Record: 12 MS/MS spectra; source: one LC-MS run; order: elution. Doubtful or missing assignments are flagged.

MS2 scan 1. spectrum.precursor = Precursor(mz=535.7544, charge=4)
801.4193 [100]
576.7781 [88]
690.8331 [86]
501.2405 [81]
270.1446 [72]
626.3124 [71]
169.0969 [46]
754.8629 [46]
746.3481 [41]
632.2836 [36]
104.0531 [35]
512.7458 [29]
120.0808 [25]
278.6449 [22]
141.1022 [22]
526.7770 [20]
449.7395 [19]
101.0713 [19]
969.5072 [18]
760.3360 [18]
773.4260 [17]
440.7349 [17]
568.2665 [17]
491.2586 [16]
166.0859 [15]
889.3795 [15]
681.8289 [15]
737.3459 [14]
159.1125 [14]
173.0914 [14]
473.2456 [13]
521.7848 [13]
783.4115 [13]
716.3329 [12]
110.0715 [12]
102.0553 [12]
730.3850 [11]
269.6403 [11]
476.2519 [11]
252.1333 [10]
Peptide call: SRQEMQEVQSSRSGRGGNF (0.90)
Calculated monoisotopic mass: 2138.9876 Da
Explained intensity: 57%
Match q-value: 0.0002
Precursor neutral mass: 2138.988 Da
Assignments:
801.4193 [100] "?"
576.7781 [88] "y11++"
690.8331 [86] "y13++"
501.2405 [81] "b4+"
270.1446 [72] "?"
626.3124 [71] "y12++"
169.0969 [46] "?"
754.8629 [46] "y14++"
746.3481 [41] "y14-NH3++"
632.2836 [36] "b5+"
104.0531 [35] "M immonium"
512.7458 [29] "y10++"
120.0808 [25] "F immonium"
278.6449 [22] "?"
141.1022 [22] "?"
526.7770 [20] "?"
449.7395 [19] "?"
101.0713 [19] "Q immonium"
969.5072 [18] "?"
760.3360 [18] "b6+"
773.4260 [17] "?"
440.7349 [17] "?"
568.2665 [17] "y11-NH3++"
491.2586 [16] "?"
166.0859 [15] "y1+"
889.3795 [15] "b7+"
681.8289 [15] "y13-H2O++"
737.3459 [14] "?"
159.1125 [14] "?"
173.0914 [14] "?"
473.2456 [13] "a4+"
521.7848 [13] "?"
783.4115 [13] "?"
716.3329 [12] "?"
110.0715 [12] "?"
102.0553 [12] "E immonium"
730.3850 [11] "?"
269.6403 [11] "?"
476.2519 [11] "?"
252.1333 [10] "?"

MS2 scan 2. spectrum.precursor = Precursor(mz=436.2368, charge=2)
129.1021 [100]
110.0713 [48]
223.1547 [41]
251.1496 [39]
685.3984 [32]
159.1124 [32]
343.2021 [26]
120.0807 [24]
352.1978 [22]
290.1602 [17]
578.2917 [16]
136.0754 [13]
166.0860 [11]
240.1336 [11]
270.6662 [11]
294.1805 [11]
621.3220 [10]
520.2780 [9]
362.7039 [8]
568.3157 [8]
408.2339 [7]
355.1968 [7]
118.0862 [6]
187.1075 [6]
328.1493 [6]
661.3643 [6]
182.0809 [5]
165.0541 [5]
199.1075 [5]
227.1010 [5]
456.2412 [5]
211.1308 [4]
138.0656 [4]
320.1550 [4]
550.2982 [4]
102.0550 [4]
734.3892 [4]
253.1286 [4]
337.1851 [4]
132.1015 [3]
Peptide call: HITPEKF (0.98)
Calculated monoisotopic mass: 870.4600 Da
Explained intensity: 44%
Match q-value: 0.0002
Precursor neutral mass: 870.459 Da
Assignments:
129.1021 [100] "?"
110.0713 [48] "H immonium"
223.1547 [41] "a2+"
251.1496 [39] "b2+"
685.3984 [32] "?"
159.1124 [32] "?"
343.2021 [26] "?"
120.0807 [24] "F immonium"
352.1978 [22] "b3+"
290.1602 [17] "?"
578.2917 [16] "b5+"
136.0754 [13] "?"
166.0860 [11] "y1+"
240.1336 [11] "?"
270.6662 [11] "?"
294.1805 [11] "y2+"
621.3220 [10] "y5+"
520.2780 [9] "y4+"
362.7039 [8] "?"
568.3157 [8] "?"
408.2339 [7] "?"
355.1968 [7] "internal PEK"
118.0862 [6] "?"
187.1075 [6] "?"
328.1493 [6] "internal TPE"
661.3643 [6] "?"
182.0809 [5] "?"
165.0541 [5] "?"
199.1075 [5] "?"
227.1010 [5] "?"
456.2412 [5] "internal TPEK"
211.1308 [4] "?"
138.0656 [4] "?"
320.1550 [4] "?"
550.2982 [4] "a5+"
102.0550 [4] "E immonium"
734.3892 [4] "?"
253.1286 [4] "?"
337.1851 [4] "internal PEK-H2O"
132.1015 [3] "?"

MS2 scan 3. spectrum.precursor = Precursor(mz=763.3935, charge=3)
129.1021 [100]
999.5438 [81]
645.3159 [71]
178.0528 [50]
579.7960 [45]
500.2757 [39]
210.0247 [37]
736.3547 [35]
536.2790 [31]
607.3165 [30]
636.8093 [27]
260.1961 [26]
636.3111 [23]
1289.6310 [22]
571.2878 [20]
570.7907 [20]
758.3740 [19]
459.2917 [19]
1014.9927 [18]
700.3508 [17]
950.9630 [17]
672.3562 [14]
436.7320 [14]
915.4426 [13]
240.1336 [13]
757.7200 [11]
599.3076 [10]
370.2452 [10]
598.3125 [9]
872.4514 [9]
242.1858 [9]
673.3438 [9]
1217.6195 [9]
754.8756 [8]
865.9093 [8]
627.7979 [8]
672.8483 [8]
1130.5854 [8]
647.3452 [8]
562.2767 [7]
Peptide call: KKERNTDQASMPENTVAQKL (0.99)
Calculated monoisotopic mass: 2287.1590 Da
Explained intensity: 71%
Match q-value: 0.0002
Precursor neutral mass: 2287.159 Da
Assignments:
129.1021 [100] "b2++"
999.5438 [81] "y9+"
645.3159 [71] "b11++"
178.0528 [50] "?"
579.7960 [45] "b10++"
500.2757 [39] "y9++"
210.0247 [37] "?"
736.3547 [35] "?"
536.2790 [31] "b9++"
607.3165 [30] "?"
636.8093 [27] "b11-H2O++ isotope"
260.1961 [26] "y2+"
636.3111 [23] "b11-H2O++"
1289.6310 [22] "b11+"
571.2878 [20] "b10-NH3++"
570.7907 [20] "b10-H2O++"
758.3740 [19] "?"
459.2917 [19] "y4+"
1014.9927 [18] "b18++"
700.3508 [17] "y13-NH3++"
950.9630 [17] "b17++"
672.3562 [14] "?"
436.7320 [14] "b7++"
915.4426 [13] "b16++"
240.1336 [13] "?"
757.7200 [11] "prec-NH3+++"
599.3076 [10] "?"
370.2452 [10] "y3-H2O+"
598.3125 [9] "?"
872.4514 [9] "b7+"
242.1858 [9] "y2-H2O+"
673.3438 [9] "?"
1217.6195 [9] "y11+"
754.8756 [8] "?"
865.9093 [8] "b15++"
627.7979 [8] "?"
672.8483 [8] "?"
1130.5854 [8] "y10+"
647.3452 [8] "?"
562.2767 [7] "?"

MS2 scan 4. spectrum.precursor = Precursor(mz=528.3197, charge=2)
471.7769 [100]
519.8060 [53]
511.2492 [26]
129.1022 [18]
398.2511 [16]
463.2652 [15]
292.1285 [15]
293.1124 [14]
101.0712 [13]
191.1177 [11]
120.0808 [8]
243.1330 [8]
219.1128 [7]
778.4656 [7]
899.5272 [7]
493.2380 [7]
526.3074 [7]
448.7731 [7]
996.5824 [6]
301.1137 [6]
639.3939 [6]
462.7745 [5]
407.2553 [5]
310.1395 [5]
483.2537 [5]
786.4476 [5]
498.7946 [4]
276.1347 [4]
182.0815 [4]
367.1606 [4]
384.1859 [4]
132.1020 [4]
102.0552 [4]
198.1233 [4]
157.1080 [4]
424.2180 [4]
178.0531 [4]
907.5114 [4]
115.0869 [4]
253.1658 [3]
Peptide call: no peptide assigned
Precursor neutral mass: 1054.625 Da

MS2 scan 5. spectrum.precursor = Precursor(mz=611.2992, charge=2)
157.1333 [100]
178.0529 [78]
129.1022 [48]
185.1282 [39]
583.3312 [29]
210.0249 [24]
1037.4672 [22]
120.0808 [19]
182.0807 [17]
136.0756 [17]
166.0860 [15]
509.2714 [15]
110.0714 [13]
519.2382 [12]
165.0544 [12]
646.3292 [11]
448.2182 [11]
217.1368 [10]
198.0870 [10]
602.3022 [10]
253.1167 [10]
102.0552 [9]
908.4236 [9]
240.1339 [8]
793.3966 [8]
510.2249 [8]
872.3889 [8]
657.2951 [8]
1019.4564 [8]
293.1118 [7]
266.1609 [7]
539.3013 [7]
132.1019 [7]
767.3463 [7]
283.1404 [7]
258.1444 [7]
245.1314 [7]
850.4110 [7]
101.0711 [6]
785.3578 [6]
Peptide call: AIEDFHKQSF (0.99)
Calculated monoisotopic mass: 1220.5826 Da
Explained intensity: 46%
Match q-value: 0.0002
Precursor neutral mass: 1220.584 Da
Assignments:
157.1333 [100] "a2+"
178.0529 [78] "?"
129.1022 [48] "?"
185.1282 [39] "b2+"
583.3312 [29] "?"
210.0249 [24] "?"
1037.4672 [22] "y8+"
120.0808 [19] "F immonium"
182.0807 [17] "?"
136.0756 [17] "?"
166.0860 [15] "y1+"
509.2714 [15] "y4+"
110.0714 [13] "H immonium"
519.2382 [12] "y8++"
165.0544 [12] "?"
646.3292 [11] "y5+"
448.2182 [11] "?"
217.1368 [10] "?"
198.0870 [10] "?"
602.3022 [10] "?"
253.1167 [10] "y2+"
102.0552 [9] "E immonium"
908.4236 [9] "y7+"
240.1339 [8] "?"
793.3966 [8] "y6+"
510.2249 [8] "?"
872.3889 [8] "?"
657.2951 [8] "?"
1019.4564 [8] "y8-H2O+"
293.1118 [7] "?"
266.1609 [7] "internal HK"
539.3013 [7] "?"
132.1019 [7] "?"
767.3463 [7] "?"
283.1404 [7] "?"
258.1444 [7] "?"
245.1314 [7] "?"
850.4110 [7] "?"
101.0711 [6] "Q immonium"
785.3578 [6] "?"

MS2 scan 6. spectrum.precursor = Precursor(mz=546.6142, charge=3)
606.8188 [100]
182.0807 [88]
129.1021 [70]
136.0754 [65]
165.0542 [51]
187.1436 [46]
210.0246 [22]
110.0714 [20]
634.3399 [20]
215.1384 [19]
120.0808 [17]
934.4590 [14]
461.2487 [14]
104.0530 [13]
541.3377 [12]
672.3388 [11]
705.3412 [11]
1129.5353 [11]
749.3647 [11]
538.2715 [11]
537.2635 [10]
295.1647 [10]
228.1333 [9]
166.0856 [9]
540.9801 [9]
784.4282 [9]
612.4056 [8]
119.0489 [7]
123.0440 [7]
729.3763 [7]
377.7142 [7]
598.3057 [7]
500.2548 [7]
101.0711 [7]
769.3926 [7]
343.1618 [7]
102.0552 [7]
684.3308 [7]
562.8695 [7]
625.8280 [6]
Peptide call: TIAKRNVEGQDMLY (0.90)
Calculated monoisotopic mass: 1636.8243 Da
Explained intensity: 49%
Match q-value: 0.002
Precursor neutral mass: 1636.821 Da
Assignments:
606.8188 [100] "b11++"
182.0807 [88] "y1+"
129.1021 [70] "?"
136.0754 [65] "Y immonium"
165.0542 [51] "?"
187.1436 [46] "a2+"
210.0246 [22] "?"
110.0714 [20] "?"
634.3399 [20] "?"
215.1384 [19] "b2+"
120.0808 [17] "?"
934.4590 [14] "?"
461.2487 [14] "?"
104.0530 [13] "M immonium"
541.3377 [12] "?"
672.3388 [11] "b12++"
705.3412 [11] "?"
1129.5353 [11] "?"
749.3647 [11] "?"
538.2715 [11] "?"
537.2635 [10] "?"
295.1647 [10] "y2+"
228.1333 [9] "?"
166.0856 [9] "?"
540.9801 [9] "?"
784.4282 [9] "?"
612.4056 [8] "?"
119.0489 [7] "?"
123.0440 [7] "?"
729.3763 [7] "?"
377.7142 [7] "?"
598.3057 [7] "b11-NH3++"
500.2548 [7] "?"
101.0711 [7] "Q immonium"
769.3926 [7] "?"
343.1618 [7] "internal NVE"
102.0552 [7] "E immonium"
684.3308 [7] "?"
562.8695 [7] "?"
625.8280 [6] "?"

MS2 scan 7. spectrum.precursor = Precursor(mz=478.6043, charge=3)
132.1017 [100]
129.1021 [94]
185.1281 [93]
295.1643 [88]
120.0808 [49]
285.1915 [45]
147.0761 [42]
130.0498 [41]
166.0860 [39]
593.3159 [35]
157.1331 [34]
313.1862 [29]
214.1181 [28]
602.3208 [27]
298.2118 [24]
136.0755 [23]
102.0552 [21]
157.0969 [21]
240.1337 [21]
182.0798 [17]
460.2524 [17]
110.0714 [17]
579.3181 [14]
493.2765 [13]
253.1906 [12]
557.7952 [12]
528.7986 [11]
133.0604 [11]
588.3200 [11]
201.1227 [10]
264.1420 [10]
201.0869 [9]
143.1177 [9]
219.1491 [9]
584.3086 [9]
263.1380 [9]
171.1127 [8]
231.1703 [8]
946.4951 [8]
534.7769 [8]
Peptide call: EKKGGKEFVEAVL (0.60)
Precursor neutral mass: 1432.791 Da
Assignments:
132.1017 [100] "y1+"
129.1021 [94] "?"
185.1281 [93] "?"
295.1643 [88] "?"
120.0808 [49] "F immonium"
285.1915 [45] "?"
147.0761 [42] "?"
130.0498 [41] "?"
166.0860 [39] "?"
593.3159 [35] "b11-H2O++"
157.1331 [34] "?"
313.1862 [29] "?"
214.1181 [28] "?"
602.3208 [27] "b11++"
298.2118 [24] "?"
136.0755 [23] "?"
102.0552 [21] "a1+"
157.0969 [21] "?"
240.1337 [21] "b2-H2O+"
182.0798 [17] "?"
460.2524 [17] "?"
110.0714 [17] "?"
579.3181 [14] "?"
493.2765 [13] "b9-H2O++"
253.1906 [12] "?"
557.7952 [12] "b10-H2O++"
528.7986 [11] "?"
133.0604 [11] "?"
588.3200 [11] "?"
201.1227 [10] "?"
264.1420 [10] "?"
201.0869 [9] "?"
143.1177 [9] "?"
219.1491 [9] "?"
584.3086 [9] "?"
263.1380 [9] "?"
171.1127 [8] "?"
231.1703 [8] "y2+"
946.4951 [8] "?"
534.7769 [8] "?"

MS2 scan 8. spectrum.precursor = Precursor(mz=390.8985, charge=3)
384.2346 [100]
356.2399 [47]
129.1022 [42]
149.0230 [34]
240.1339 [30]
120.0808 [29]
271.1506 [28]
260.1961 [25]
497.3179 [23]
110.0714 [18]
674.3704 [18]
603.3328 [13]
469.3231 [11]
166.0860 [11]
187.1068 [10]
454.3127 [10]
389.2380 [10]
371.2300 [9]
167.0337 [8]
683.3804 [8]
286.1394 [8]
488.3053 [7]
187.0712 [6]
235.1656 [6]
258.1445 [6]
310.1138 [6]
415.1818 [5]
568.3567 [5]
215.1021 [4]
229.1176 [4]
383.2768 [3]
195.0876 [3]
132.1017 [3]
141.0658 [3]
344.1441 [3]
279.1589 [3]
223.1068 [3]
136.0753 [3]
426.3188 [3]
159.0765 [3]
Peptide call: RNLIADVEKL (0.99)
Calculated monoisotopic mass: 1169.6768 Da
Explained intensity: 68%
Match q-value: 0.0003
Precursor neutral mass: 1169.674 Da
Assignments:
384.2346 [100] "b3+"
356.2399 [47] "a3+"
129.1022 [42] "?"
149.0230 [34] "?"
240.1339 [30] "internal EK-H2O"
120.0808 [29] "?"
271.1506 [28] "b2+"
260.1961 [25] "y2+"
497.3179 [23] "b4+"
110.0714 [18] "?"
674.3704 [18] "y6+"
603.3328 [13] "y5+"
469.3231 [11] "a4+"
166.0860 [11] "?"
187.1068 [10] "internal DV-CO"
454.3127 [10] "?"
389.2380 [10] "y3+"
371.2300 [9] "y3-H2O+"
167.0337 [8] "?"
683.3804 [8] "b6+"
286.1394 [8] "internal ADV"
488.3053 [7] "y4+"
187.0712 [6] "internal AD"
235.1656 [6] "?"
258.1445 [6] "internal EK"
310.1138 [6] "?"
415.1818 [5] "internal ADVE"
568.3567 [5] "b5+"
215.1021 [4] "internal DV"
229.1176 [4] "internal VE"
383.2768 [3] "?"
195.0876 [3] "?"
132.1017 [3] "y1+"
141.0658 [3] "?"
344.1441 [3] "internal DVE"
279.1589 [3] "?"
223.1068 [3] "?"
136.0753 [3] "?"
426.3188 [3] "?"
159.0765 [3] "internal AD-CO"

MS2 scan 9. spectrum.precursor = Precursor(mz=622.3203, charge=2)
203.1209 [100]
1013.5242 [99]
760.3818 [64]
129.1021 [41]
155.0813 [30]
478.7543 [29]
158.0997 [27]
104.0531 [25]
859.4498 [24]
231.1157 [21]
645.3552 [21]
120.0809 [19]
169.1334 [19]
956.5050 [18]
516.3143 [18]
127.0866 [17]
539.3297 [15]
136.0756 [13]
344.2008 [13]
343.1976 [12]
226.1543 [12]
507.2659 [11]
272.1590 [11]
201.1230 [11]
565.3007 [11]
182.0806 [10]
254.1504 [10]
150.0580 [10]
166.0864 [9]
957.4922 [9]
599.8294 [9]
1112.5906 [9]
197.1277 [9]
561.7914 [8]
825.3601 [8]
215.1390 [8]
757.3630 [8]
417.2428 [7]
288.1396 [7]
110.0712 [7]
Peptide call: MVGPVDEVREL (0.99)
Calculated monoisotopic mass: 1242.6278 Da
Explained intensity: 67%
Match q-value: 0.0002
Precursor neutral mass: 1242.626 Da
Assignments:
203.1209 [100] "a2+"
1013.5242 [99] "y9+"
760.3818 [64] "y6+"
129.1021 [41] "?"
155.0813 [30] "internal GP"
478.7543 [29] "y8++"
158.0997 [27] "?"
104.0531 [25] "M immonium"
859.4498 [24] "y7+"
231.1157 [21] "b2+"
645.3552 [21] "y5+"
120.0809 [19] "?"
169.1334 [19] "internal PV-CO"
956.5050 [18] "y8+"
516.3143 [18] "y4+"
127.0866 [17] "internal GP-CO"
539.3297 [15] "?"
136.0756 [13] "?"
344.2008 [13] "?"
343.1976 [12] "?"
226.1543 [12] "?"
507.2659 [11] "y9++"
272.1590 [11] "?"
201.1230 [11] "?"
565.3007 [11] "?"
182.0806 [10] "?"
254.1504 [10] "internal VGP"
150.0580 [10] "?"
166.0864 [9] "?"
957.4922 [9] "?"
599.8294 [9] "?"
1112.5906 [9] "y10+"
197.1277 [9] "internal PV"
561.7914 [8] "?"
825.3601 [8] "?"
215.1390 [8] "?"
757.3630 [8] "?"
417.2428 [7] "y3+"
288.1396 [7] "b3+"
110.0712 [7] "?"

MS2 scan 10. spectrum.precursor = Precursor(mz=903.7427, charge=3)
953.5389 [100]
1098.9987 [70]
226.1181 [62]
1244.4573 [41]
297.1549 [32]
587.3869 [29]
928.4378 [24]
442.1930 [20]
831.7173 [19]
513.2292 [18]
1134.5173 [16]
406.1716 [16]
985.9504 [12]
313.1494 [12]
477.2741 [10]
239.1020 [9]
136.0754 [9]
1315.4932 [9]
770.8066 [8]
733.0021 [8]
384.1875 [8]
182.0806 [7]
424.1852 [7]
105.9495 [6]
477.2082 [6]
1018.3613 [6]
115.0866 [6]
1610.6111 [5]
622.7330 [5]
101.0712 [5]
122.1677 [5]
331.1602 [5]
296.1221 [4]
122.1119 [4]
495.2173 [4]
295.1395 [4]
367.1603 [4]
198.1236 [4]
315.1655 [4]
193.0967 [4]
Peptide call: (ac)-SSPQAPEDGQGC(cam)GDRGDPPGDLRSVL (0.60)
Precursor neutral mass: 2708.206 Da
Assignments:
953.5389 [100] "y9+"
1098.9987 [70] "y21++"
226.1181 [62] "internal PQ"
1244.4573 [41] "?"
297.1549 [32] "internal PQA"
587.3869 [29] "y5+"
928.4378 [24] "y18++"
442.1930 [20] "b4+"
831.7173 [19] "y24+++"
513.2292 [18] "b5+"
1134.5173 [16] "y22++"
406.1716 [16] "?"
985.9504 [12] "y19++"
313.1494 [12] "internal SPQ"
477.2741 [10] "y9++"
239.1020 [9] "?"
136.0754 [9] "?"
1315.4932 [9] "?"
770.8066 [8] "?"
733.0021 [8] "?"
384.1875 [8] "internal SPQA"
182.0806 [7] "?"
424.1852 [7] "b4-H2O+"
105.9495 [6] "?"
477.2082 [6] "?"
1018.3613 [6] "?"
115.0866 [6] "?"
1610.6111 [5] "?"
622.7330 [5] "?"
101.0712 [5] "Q immonium"
122.1677 [5] "?"
331.1602 [5] "?"
296.1221 [4] "b3-H2O+"
122.1119 [4] "?"
495.2173 [4] "b5-H2O+"
295.1395 [4] "internal SPQ-H2O"
367.1603 [4] "internal GDPP"
198.1236 [4] "internal PQ-CO"
315.1655 [4] "?"
193.0967 [4] "?"

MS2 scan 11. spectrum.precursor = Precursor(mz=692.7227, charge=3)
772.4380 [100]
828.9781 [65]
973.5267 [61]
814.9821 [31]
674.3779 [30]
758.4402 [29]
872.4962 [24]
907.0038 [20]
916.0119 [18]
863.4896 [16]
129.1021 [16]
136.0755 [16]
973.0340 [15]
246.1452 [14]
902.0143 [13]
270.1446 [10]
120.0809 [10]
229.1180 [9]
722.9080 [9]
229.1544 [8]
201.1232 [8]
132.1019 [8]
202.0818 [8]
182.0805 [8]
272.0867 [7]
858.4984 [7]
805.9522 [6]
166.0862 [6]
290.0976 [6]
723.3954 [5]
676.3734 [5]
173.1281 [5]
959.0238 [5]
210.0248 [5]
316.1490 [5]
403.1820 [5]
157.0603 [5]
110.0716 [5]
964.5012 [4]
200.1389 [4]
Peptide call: ALNRTPQAPRLEPVLSSNL (0.90)
Calculated monoisotopic mass: 2075.1487 Da
Explained intensity: 57%
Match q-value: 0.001
Precursor neutral mass: 2075.146 Da
Assignments:
772.4380 [100] "b14++"
828.9781 [65] "b15++"
973.5267 [61] "?"
814.9821 [31] "?"
674.3779 [30] "b12++"
758.4402 [29] "?"
872.4962 [24] "b16++"
907.0038 [20] "b17-H2O++"
916.0119 [18] "b17++"
863.4896 [16] "b16-H2O++"
129.1021 [16] "?"
136.0755 [16] "?"
973.0340 [15] "b18++"
246.1452 [14] "y2+"
902.0143 [13] "?"
270.1446 [10] "?"
120.0809 [10] "?"
229.1180 [9] "y2-NH3+"
722.9080 [9] "b13++"
229.1544 [8] "?"
201.1232 [8] "internal LS"
132.1019 [8] "y1+"
202.0818 [8] "internal SN"
182.0805 [8] "?"
272.0867 [7] "?"
858.4984 [7] "?"
805.9522 [6] "?"
166.0862 [6] "?"
290.0976 [6] "?"
723.3954 [5] "?"
676.3734 [5] "?"
173.1281 [5] "internal LS-CO"
959.0238 [5] "?"
210.0248 [5] "?"
316.1490 [5] "y3-NH3+"
403.1820 [5] "y4-NH3+"
157.0603 [5] "?"
110.0716 [5] "?"
964.5012 [4] "?"
200.1389 [4] "?"

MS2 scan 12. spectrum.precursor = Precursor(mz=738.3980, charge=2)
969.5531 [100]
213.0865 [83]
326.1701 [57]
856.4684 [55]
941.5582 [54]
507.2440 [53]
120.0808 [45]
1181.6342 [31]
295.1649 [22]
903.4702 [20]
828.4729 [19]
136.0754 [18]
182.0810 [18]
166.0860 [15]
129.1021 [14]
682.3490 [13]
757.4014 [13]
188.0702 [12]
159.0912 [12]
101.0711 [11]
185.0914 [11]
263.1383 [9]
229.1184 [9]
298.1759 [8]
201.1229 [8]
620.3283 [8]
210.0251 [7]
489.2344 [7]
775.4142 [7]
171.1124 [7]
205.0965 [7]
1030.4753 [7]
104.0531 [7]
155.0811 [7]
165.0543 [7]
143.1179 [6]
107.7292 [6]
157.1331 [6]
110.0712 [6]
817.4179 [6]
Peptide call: LERNIMVIPDLY (0.90)
Calculated monoisotopic mass: 1474.7854 Da
Explained intensity: 71%
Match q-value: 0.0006
Precursor neutral mass: 1474.781 Da
Assignments:
969.5531 [100] "b8+"
213.0865 [83] "internal PD"
326.1701 [57] "internal IPD"
856.4684 [55] "b7+"
941.5582 [54] "a8+"
507.2440 [53] "y4+"
120.0808 [45] "?"
1181.6342 [31] "b10+"
295.1649 [22] "y2+"
903.4702 [20] "?"
828.4729 [19] "a7+"
136.0754 [18] "Y immonium"
182.0810 [18] "y1+"
166.0860 [15] "?"
129.1021 [14] "?"
682.3490 [13] "?"
757.4014 [13] "b6+"
188.0702 [12] "?"
159.0912 [12] "?"
101.0711 [11] "?"
185.0914 [11] "internal PD-CO"
263.1383 [9] "?"
229.1184 [9] "internal DL"
298.1759 [8] "?"
201.1229 [8] "internal DL-CO"
620.3283 [8] "y5+"
210.0251 [7] "?"
489.2344 [7] "y4-H2O+"
775.4142 [7] "?"
171.1124 [7] "?"
205.0965 [7] "?"
1030.4753 [7] "?"
104.0531 [7] "M immonium"
155.0811 [7] "?"
165.0543 [7] "?"
143.1179 [6] "?"
107.7292 [6] "?"
157.1331 [6] "?"
110.0712 [6] "?"
817.4179 [6] "?"

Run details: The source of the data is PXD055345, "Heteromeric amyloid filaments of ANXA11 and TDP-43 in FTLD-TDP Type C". The specimen is from Homo sapiens. Cleaved with chymotrypsin. MS instrument: Q Exactive Plus | fragmentation: HCD.